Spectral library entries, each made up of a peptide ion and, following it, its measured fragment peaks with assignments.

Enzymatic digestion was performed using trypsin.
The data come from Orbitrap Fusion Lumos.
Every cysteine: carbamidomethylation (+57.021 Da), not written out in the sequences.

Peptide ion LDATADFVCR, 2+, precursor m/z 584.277
767.350 | 100 = y6
939.434 | 84 = y8
581.286 | 75 = y4
696.315 | 74 = y5
868.401 | 72 = y7
1054.461 | 68 = y9
229.118 | 61 = b2
400.183 | 28
201.123 | 27 = a2
300.156 | 19 = b3
318.123 | 14 = y2-17
335.150 | 14 = y2
183.113 | 13
175.119 | 13 = y1
921.427 | 13 = y8-18
434.218 | 13 = y3
329.146 | 13
1036.456 | 13 = y9-18
257.125 | 12
471.221 | 11
186.087 | 9
270.109 | 9 = int. DAT-18
426.199 | 9
173.092 | 9 = int. AT
288.120 | 8 = int. DAT
136.076 | 8
279.134 | 8
383.193 | 7 = b4-18
145.097 | 7 = int. AT-28
833.369 | 7
881.378 | 7
1168.573 | 7
157.133 | 6
372.151 | 6
677.315 | 6
890.414 | 5
625.297 | 5
341.146 | 5
285.155 | 5
120.080 | 5 = imm(F)
How sure: confident, 99%

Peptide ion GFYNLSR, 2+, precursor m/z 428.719
652.340 | 100 = y5
177.102 | 72 = a2
136.076 | 63 = imm(Y)
489.277 | 56 = y4
120.081 | 53 = imm(F)
375.235 | 19 = y3
175.119 | 16 = y1
278.114 | 16 = int. YN
472.252 | 15 = y4-17
262.151 | 13 = y2
635.316 | 10 = y5-17
359.029 | 9
245.124 | 8 = y2-17
205.097 | 7 = b2
358.209 | 5 = y3-17
200.140 | 4 = int. NL-28
158.092 | 4 = y1-17
283.144 | 4
233.092 | 4
634.330 | 3 = y5-18
500.246 | 3
201.123 | 3 = int. LS
391.198 | 3 = int. YNL
455.226 | 3
648.345 | 3
261.087 | 3
228.135 | 2 = int. NL
369.224 | 2
183.113 | 2 = int. LS-18
663.309 | 2
482.307 | 2
529.272 | 2
129.102 | 2
250.119 | 2 = int. YN-28
112.087 | 2 = imm(R-17)
333.103 | 2
743.440 | 2
618.291 | 2
572.348 | 2
211.108 | 1
How sure: confident, 99%

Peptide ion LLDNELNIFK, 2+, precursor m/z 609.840
992.499 | 100 = y8
199.180 | 79 = a2
877.473 | 26 = y7
294.182 | 25 = y2
1105.578 | 24 = y9
521.307 | 23 = y4
634.390 | 23 = y5
359.120 | 21 = int. DNE
699.329 | 20
227.175 | 17 = b2
586.247 | 16
975.479 | 15 = y8-17
472.204 | 15 = int. LDNE
147.113 | 13 = y1
633.264 | 12
120.081 | 12 = imm(F)
763.432 | 11 = y6
407.264 | 11 = y3
355.069 | 10
130.065 | 10
357.176 | 10 = int. NEL
682.305 | 9
129.102 | 9 = y1-18
228.134 | 9 = int. LN
230.077 | 8 = int. DN
569.221 | 7
797.435 | 6
251.149 | 6
175.119 | 6
1585.771 | 6
455.177 | 6
130.086 | 6 = y1-17
1695.814 | 6
136.076 | 5
471.218 | 5 = int. NELN
585.291 | 5 = b5
860.445 | 5 = y7-17
317.175 | 5
201.123 | 5
246.156 | 5
How sure: confident, 99%

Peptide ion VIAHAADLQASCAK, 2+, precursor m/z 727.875
1034.493 | 100 = y10
1171.550 | 82 = y11
963.455 | 68 = y9
209.104 | 49 = int. AH
465.214 | 39 = y4
1242.588 | 37 = y12
777.391 | 34 = y7
536.250 | 33 = y5
185.165 | 28 = a2
892.418 | 27 = y8
678.355 | 24 = b7
378.181 | 22 = y3
181.108 | 22 = int. AH-28
919.499 | 20 = b9
280.141 | 19 = int. AHA
393.261 | 19 = a4
421.257 | 18 = b4
484.241 | 18
213.160 | 17 = b2
175.119 | 16
664.312 | 15 = y6
707.348 | 15
245.128 | 15
218.150 | 15 = y2
791.438 | 15 = b8
492.293 | 14 = b5
599.280 | 14
147.113 | 14 = y1
129.102 | 13 = y1-18
710.346 | 12
321.178 | 11
433.260 | 10
395.168 | 10 = int. HAAD
709.303 | 9
408.193 | 8
647.291 | 8
636.310 | 8
579.291 | 7
192.077 | 7
133.043 | 7 = imm(C(cam))
How sure: confident, 99%